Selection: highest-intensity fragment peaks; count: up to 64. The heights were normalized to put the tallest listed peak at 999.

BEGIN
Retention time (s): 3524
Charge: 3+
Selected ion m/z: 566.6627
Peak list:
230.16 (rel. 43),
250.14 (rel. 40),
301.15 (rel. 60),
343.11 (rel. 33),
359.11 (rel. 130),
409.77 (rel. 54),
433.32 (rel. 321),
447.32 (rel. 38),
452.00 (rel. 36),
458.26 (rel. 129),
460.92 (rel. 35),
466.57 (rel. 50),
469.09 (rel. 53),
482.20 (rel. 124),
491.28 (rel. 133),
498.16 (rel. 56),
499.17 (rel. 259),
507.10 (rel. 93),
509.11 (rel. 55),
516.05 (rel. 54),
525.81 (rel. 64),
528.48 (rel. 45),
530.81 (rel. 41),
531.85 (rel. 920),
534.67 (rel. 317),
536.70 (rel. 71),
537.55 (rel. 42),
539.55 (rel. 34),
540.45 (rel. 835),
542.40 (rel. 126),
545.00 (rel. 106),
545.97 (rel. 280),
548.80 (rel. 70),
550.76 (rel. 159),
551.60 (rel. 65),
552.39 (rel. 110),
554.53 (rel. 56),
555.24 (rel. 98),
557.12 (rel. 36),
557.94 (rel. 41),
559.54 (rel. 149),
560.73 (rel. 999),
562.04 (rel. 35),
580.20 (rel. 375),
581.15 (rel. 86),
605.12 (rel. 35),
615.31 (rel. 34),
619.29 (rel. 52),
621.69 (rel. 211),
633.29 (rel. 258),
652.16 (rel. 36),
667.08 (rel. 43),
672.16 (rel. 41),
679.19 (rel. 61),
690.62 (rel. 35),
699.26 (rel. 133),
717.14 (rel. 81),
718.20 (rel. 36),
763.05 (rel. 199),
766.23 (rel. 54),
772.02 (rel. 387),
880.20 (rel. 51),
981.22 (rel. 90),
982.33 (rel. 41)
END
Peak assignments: y2+ at 433.32, y3+ at 580.20, y4+ at 717.14, y9++ at 615.31, b1+ at 301.15, b3+ at 469.09, b6+ at 766.23, b8+ at 981.22, b8++ at 491.28, b9++ at 559.54, b10++ at 633.29, b8-H2O++ at 482.20, b9-H2O++ at 550.76, y1-NH3+ or y4++ at 359.11, y11++ or y4-H2O+ at 699.26, p-H2O+++ at 560.73, y3+ iso1 at 581.15, y4+ iso1 at 718.20, b8+ iso1 at 982.33
Rank 1: [TMT6plex]-APAPTVNTHFGK[TMT6plex]
Assignment confidence: 0.99
PTMs: a TMT 6/10/11-plex tag on the N-terminus and a TMT 6/10/11-plex tag on K12
Error: -0.2 ppm
Explained intensity: 38%
Bonds covered: 6 of 11
Measured neutral mass: 1696.966 Da
Order not fixed by the main ion series: P2-A3, P4-V6, N7-T8, G11-K12

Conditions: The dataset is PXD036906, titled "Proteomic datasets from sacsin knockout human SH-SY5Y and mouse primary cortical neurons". The sample originates from Mus musculus. Digestion enzyme: trypsin. Fragmentation | CID. Low-resolution MS/MS; allow 0.5 m/z on fragment masses.